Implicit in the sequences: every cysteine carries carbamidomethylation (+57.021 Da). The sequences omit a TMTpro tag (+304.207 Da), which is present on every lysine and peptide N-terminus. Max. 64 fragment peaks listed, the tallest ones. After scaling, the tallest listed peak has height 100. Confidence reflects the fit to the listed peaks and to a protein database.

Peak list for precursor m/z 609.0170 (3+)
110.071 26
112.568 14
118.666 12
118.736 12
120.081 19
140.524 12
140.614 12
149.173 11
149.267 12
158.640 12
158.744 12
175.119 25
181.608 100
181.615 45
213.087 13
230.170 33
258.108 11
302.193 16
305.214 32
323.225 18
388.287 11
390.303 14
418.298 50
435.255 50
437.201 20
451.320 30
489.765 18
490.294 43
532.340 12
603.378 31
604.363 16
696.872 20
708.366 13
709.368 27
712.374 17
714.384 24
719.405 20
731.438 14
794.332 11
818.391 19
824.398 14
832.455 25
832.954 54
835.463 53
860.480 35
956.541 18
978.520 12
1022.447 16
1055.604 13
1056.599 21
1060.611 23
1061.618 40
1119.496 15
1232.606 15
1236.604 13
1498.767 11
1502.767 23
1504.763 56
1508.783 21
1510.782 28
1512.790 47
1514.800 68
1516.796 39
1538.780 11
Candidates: no reliable match

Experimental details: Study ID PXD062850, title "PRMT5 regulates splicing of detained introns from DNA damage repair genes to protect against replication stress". Sample origin: Homo sapiens. Sample details: material: Merkel cell carcinoma cells. Digestion was done with trypsin. The spectra come from Orbitrap Eclipse, and fragmentation was by HCD.